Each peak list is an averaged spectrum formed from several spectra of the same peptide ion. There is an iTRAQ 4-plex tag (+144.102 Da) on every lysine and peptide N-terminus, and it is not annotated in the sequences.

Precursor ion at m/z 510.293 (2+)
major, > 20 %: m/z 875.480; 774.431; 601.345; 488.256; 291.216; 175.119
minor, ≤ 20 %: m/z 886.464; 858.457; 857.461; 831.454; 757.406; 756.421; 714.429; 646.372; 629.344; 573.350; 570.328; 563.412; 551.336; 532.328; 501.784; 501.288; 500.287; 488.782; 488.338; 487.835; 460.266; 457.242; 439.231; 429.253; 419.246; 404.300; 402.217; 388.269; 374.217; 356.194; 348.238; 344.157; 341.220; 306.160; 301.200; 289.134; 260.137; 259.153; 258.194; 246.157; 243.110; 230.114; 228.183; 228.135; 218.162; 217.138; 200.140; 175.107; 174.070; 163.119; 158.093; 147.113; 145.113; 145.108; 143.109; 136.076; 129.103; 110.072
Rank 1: TQNLIMR [0.99]
Mods: only the fixed ones | Chemical formula: C40[13C]3H78N13[15N]O12S | Calculated mass: 1018.5715 Da
Ions assigned: 145.108 intact tag, 158.093 y(1)-NH3, 175.119 y(1), 200.140 internal-NL-CO, 218.162 a(1), 228.135 internal-NL, 243.110 internal-QN, 246.157 b(1), 289.134 y(2)-NH3, 306.160 y(2), 341.220 internal-NLI, 356.194 internal-QNL, 374.217 b(2), 402.217 y(3)-NH3, 419.246 y(3), 460.266 a(3), 488.256 b(3), 501.288 prec-H2O++, 501.784 prec-NH3++, 532.328 y(4), 573.350 a(4), 601.345 b(4), 629.344 y(5)-NH3, 646.372 y(5), 714.429 b(5), 757.406 y(6)-NH3, 774.431 y(6)

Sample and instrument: The sample was obtained from Plasmodium falciparum. The data were collected using HCD fragmentation.